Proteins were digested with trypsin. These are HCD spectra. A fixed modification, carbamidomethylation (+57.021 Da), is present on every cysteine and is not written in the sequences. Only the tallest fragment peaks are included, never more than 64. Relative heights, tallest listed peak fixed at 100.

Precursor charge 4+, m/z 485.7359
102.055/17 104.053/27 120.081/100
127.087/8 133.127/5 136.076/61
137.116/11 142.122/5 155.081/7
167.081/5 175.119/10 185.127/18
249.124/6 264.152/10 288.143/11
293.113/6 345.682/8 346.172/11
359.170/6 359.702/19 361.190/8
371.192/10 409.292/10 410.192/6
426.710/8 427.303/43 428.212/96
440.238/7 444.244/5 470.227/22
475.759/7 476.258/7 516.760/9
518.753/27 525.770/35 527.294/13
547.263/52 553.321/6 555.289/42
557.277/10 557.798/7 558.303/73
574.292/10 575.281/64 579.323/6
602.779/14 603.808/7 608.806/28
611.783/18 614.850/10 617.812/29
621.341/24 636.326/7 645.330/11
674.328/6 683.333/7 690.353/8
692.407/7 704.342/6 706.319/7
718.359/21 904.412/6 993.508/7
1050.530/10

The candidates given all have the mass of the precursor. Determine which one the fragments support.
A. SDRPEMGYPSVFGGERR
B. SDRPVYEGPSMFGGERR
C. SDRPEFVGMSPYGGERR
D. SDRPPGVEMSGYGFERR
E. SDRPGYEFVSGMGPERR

Answer: B

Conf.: 90%
Peak identities: 175.119 (y1), 361.190 (y6++), 426.710 (y7++), 470.227 (y8++), 518.753 (y9++), 346.172 (y9+++), 547.263 (y10++), 611.783 (y11++), 359.170 (b3), 555.289 (b5), 718.359 (b6), 904.412 (b8), 557.277 (y5-NH3), 704.342 (y6-NH3), 602.779 (y11-H2O++), 527.294 (a5), 690.353 (a6), 102.055 (imm(E)), 104.053 (imm(M)), 120.081 (imm(F)), 136.076 (imm(Y))